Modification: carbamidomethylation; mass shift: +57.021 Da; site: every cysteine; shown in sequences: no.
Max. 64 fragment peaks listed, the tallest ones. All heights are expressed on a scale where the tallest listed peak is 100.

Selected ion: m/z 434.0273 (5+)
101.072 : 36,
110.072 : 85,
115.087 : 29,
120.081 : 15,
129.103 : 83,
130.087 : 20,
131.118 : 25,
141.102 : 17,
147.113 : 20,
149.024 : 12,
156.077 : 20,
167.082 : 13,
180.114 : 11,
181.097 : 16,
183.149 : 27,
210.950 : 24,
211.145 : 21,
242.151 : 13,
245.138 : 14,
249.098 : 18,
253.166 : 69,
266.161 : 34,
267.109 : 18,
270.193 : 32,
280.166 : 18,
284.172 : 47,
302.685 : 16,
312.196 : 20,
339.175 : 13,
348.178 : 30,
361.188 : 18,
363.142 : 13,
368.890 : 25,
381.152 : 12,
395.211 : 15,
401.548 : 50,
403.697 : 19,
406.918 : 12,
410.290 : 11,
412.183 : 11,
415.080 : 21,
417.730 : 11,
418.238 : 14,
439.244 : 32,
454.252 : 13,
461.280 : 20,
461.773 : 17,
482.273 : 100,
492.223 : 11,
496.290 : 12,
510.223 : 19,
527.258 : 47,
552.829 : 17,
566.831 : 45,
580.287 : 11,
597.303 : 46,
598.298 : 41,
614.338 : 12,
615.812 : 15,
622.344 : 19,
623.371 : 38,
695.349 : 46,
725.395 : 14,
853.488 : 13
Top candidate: IRPDDKKS[+79.9663]PLLQPANEHK
P(correct): 0.99
PTMs: phosphorylation on S8
Molecular formula: C91H153N28O31P
Theoretical neutral mass: 2165.0994 Da
Mass error: +0.3 ppm
Share of listed intensity explained: 63%
Bonds covered: 11 of 17
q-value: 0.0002
Protein's organism: Neurospora crassa
Observed mass: 2165.100 Da
Order not fixed by the main ion series: I1-R2, P3-D4, S8-L10, L11-Q12, N15-E16
Fragment annotation:
101.072	immonium Q
110.072	immonium H
129.103	y1-H2O
130.087	y1-NH3
147.113	y1
183.149	int(PL-CO)
211.145	int(PL)
242.151	int(LQ)
249.098	int(EH-H2O)
253.166	b2-NH3
266.161	y2-H2O
267.109	int(EH)
270.193	b2
284.172	y2
339.175	y6-H2O++
348.178	y6++
363.142	int(NEH-H2O)
381.152	int(NEH)
403.697	y7-NH3++
412.183	int(PANE)
482.273	b4
527.258	y4
566.831	b10-H3PO4++
580.287	y5-H2O
597.303	b5
598.298	y5
615.812	b10++
623.371	b11-H3PO4++
695.349	y6
725.395	b6
853.488	b7

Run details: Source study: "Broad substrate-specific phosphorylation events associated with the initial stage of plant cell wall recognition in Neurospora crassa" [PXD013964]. organism=Neurospora crassa. Protease used: trypsin. Instrument used: Q Exactive.